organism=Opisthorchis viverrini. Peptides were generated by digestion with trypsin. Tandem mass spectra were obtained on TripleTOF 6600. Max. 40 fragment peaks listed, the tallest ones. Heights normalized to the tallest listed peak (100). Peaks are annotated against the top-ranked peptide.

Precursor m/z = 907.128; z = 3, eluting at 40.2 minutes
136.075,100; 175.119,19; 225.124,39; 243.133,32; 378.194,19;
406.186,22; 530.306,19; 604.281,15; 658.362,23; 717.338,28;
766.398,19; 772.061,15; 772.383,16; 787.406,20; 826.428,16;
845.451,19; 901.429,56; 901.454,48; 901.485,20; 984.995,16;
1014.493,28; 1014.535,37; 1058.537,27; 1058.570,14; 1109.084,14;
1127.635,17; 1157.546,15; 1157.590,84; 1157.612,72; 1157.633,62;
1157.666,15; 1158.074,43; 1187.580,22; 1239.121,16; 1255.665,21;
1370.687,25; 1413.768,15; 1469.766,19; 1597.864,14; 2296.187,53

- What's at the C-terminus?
  Arginine [R].

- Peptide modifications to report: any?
  Yes, the peptide bears acetylation on the N-terminus.

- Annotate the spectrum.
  {"y1 +R": 175.119, "y5": 530.306, "y6 +Q": 658.362, "y7 +E": 787.406, "y8 +N": 901.454, "y9 +L": 1014.535, "y10 +L": 1127.635, "y11 +Q": 1255.665, "y12 +D": 1370.687, "y13 +V": 1469.766, "y14 +K": 1597.864, "y18^2": 1058.570, "y19^2 +T": 1109.084, "y20^2 +P": 1157.612, "y21^2 +Y": 1239.121, "y21^3": 826.428, "b2 +[Acetyl]-SL": 243.133, "y20-18": 2296.187, "b2-18": 225.124, "Y immonium": 136.075}

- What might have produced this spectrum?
  [Acetyl]-SLYPTFEELKVDQLLNEQNAAVR (confidence 99%)